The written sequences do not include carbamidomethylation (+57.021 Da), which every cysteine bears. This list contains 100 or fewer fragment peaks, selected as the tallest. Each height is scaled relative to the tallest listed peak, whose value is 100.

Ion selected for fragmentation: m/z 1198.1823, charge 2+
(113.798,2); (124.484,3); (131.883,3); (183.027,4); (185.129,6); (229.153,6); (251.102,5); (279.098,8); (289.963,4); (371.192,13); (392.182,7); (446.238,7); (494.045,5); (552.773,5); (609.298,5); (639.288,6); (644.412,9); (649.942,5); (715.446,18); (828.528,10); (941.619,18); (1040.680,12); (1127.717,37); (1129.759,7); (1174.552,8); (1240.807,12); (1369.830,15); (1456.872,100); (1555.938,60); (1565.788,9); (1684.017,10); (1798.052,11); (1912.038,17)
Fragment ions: 644.412 = y5, 715.446 = y6, 828.528 = y7, 941.619 = y8, 1040.680 = y9, 1127.717 = y10, 1240.807 = y11, 1369.830 = y12, 1456.872 = y13, 1555.938 = y14, 1684.017 = y15, 1798.052 = y16, 185.129 = b2, 371.192 = b4
Top candidate: AIADINNQVSELSVLIASK[Acetyl]VLR
ID confidence: probable
Mods: acetylation on K19
Molecular formula: C105H183N29O34
Calculated monoisotopic mass: 2394.3482 Da
Matched intensity: 74%
Bonds covered: 14 of 21
Taxon: Staphylococcus aureus
Observed mass: 2394.350 Da
Order taken from the database: A1-I2, A3-D4, I5-N6, S18-R22

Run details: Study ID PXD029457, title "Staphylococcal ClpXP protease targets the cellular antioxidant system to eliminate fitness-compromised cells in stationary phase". The origin of the sample is Staphylococcus aureus. The proteins were cleaved with trypsin. Acquired on Orbitrap Fusion Lumos.